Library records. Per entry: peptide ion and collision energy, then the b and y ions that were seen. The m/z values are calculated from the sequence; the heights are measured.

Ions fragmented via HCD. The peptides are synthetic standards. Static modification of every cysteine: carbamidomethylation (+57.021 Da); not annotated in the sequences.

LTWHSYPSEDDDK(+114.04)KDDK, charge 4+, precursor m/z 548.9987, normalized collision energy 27
147.113;11 <y1>, 189.087;2 <y3++>, 215.139;16 <b2>, 262.140;25 <y2>,
374.203;15 <y5++>, 377.167;5 <y3>, 394.690;3 <b6++>, 431.717;5 <y6++>,
469.207;42 <y11+++>, 489.230;10 <y7++>, 505.262;3 <y4>, 538.277;3 <b4>,
546.744;8 <y8++>, 598.259;31 <y14+++>, 611.265;13 <y9++>, 625.309;6 <b5>,
654.781;33 <y10++>, 660.285;53 <y15+++>, 693.968;83 <y16+++>, 703.307;100 <y11++>,
747.400;4 <y5>, 784.839;10 <y12++>, 788.373;13 <b6>, 828.355;27 <y13++>,
862.427;3 <y6>, 896.885;19 <y14++>, 977.453;3 <y7>, 1092.480;4 <y8>,
1405.608;2 <y11>

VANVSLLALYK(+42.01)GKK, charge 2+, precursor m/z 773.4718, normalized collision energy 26
147.113;6 <y1>, 171.113;6 <b2>, 285.156;49 <b3>, 332.229;14 <y3>,
384.224;21 <b4>, 471.256;6 <b5>, 502.335;7 <y4>, 581.863;5 <y10++>,
584.340;16 <b6>, 631.398;6 <y11++>, 665.398;19 <y5>, 688.419;45 <y12++>,
697.424;5 <b7>, 723.938;25 <y13++>, 768.461;6 <b8>, 778.482;33 <y6>,
849.519;61 <y7>, 962.603;62 <y8>, 1075.687;36 <y9>, 1162.719;100 <y10>,
1261.788;6 <y11>, 1375.831;5 <y12>

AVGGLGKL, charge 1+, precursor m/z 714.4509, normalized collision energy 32
171.113;11 <b2>, 228.134;18 <b3>, 260.197;41 <y2>, 285.156;78 <b4>,
317.218;100 <y3>, 398.240;29 <b5>, 430.302;24 <y4>, 455.261;18 <b6>,
487.324;24 <y5>, 544.345;94 <y6>, 583.356;27 <b7>

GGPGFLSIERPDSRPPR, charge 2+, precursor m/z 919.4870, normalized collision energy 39
175.119;35 <y1>, 212.103;12 <b3>, 269.124;46 <b4>, 272.172;15 <y2>,
369.224;92 <y3>, 416.193;39 <b5>, 490.773;12 <y8++>, 525.326;4 <y4>,
529.277;16 <b6>, 612.358;68 <y5>, 616.309;7 <b7>, 729.393;3 <b8>,
735.378;19 <b14++>, 824.437;12 <y7>, 832.431;28 <b16++>, 858.436;4 <b9>,
862.466;3 <y15++>, 1014.537;22 <b10>, 1226.616;100 <b12>, 1313.648;5 <b13>

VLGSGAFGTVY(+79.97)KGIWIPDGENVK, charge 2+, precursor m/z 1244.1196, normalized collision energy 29
360.224;8 <y3>, 546.288;29 <y5>, 614.322;2 <y11++>, 758.368;100 <y7>,
790.409;3 <b9>, 871.452;22 <y8>, 889.478;3 <b10>, 928.453;6 <y16++>,
1001.987;4 <y17++>, 1057.531;16 <y9>, 1066.017;3 <y19++>, 1109.533;3 <y20++>,
1132.507;3 <b11>, 1138.043;8 <y21++>, 1171.067;3 <b22++>, 1227.637;10 <y11>,
1355.732;4 <y12>, 1430.708;8 <b14>, 1598.761;5 <y13>, 1616.787;4 <b15>,
1729.871;13 <b16>

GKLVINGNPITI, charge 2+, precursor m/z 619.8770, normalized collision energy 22
132.102;8 <y1>, 186.124;5 <b2>, 233.150;100 <y2>, 299.208;1 <b3>,
398.276;11 <b4>, 398.737;7 <b8++>, 443.286;17 <y4>, 447.264;32 <b9++>,
503.806;15 <b10++>, 511.360;16 <b5>, 554.330;54 <b11++>, 557.329;1 <y5>,
614.351;2 <y6>, 625.403;4 <b6>, 728.394;8 <y7>, 796.468;29 <b8>,
841.478;6 <y8>, 893.520;2 <b9>, 1006.604;75 <b10>, 1107.652;8 <b11>

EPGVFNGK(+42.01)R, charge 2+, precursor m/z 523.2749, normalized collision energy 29
175.119;7 <y1>, 227.103;1 <b2>, 332.182;7 <y5++>, 345.224;3 <y2>,
402.246;19 <y3>, 410.227;1 <y7++>, 458.754;12 <y8++>, 516.289;49 <y4>,
663.357;100 <y5>, 762.426;4 <y6>, 819.447;17 <y7>

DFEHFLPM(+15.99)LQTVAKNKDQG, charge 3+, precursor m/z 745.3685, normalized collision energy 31
204.098;11 <y2>, 263.103;14 <b2>, 443.708;24 <b7++>, 517.226;30 <b8++>,
529.204;38 <b4>, 561.263;13 <y5>, 573.768;11 <b9++>, 601.330;11 <y11++>,
637.797;12 <b10++>, 676.273;40 <b5>, 689.358;33 <y6>, 723.375;52 <y13++>,
760.395;51 <y7>, 779.917;22 <y14++>, 789.357;100 <b6>, 853.451;17 <y15++>,
859.463;30 <y8>, 960.511;49 <y9>, 1033.445;27 <b8>, 1088.569;14 <y10>,
1146.529;15 <b9>